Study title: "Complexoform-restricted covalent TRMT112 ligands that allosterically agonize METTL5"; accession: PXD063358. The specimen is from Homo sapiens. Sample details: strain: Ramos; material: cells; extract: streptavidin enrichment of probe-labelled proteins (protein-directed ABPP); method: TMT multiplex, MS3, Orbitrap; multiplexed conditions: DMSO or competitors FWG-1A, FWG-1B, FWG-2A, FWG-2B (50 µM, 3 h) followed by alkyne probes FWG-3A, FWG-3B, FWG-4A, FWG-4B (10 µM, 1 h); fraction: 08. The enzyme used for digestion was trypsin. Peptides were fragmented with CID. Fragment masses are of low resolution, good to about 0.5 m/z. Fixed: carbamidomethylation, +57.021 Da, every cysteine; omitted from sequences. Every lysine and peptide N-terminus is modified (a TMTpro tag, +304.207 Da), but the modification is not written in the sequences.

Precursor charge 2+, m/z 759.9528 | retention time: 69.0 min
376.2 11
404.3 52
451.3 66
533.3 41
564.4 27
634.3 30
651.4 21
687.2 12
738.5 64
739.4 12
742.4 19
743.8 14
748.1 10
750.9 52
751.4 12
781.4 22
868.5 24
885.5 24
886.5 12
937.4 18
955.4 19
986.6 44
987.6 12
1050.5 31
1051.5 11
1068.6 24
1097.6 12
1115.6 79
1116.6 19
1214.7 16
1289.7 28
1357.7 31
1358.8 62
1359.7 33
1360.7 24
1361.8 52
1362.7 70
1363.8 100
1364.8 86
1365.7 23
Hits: {"VETFSSLK": "very strong, 99%"}
Molecular formula: C57[13C]14H117N11[15N]4O20 | Error: -2.6 ppm | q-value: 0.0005 | Source protein: Zinc finger C3HC-type protein 1 (ZC3HC1, Q86WB0) | Protein positions: 82-89 | Residues whose order the peaks leave open: none
Peak labels: a1 = 376.2, b1 = 404.3, y1 = 451.3, b2 = 533.3, y2 = 564.4, b3 = 634.3, y3 = 651.4, y4 = 738.5, y4 isotope = 739.4, p-H2O++ = 750.9, b4 = 781.4, b5 = 868.5, y5 = 885.5, y5 isotope = 886.5, b6-H2O = 937.4, b6 = 955.4, y6 = 986.6, y6 isotope = 987.6, b7-H2O = 1050.5, b7-H2O isotope = 1051.5, b7 = 1068.6, y7-H2O = 1097.6, y7 = 1115.6, y7 isotope = 1116.6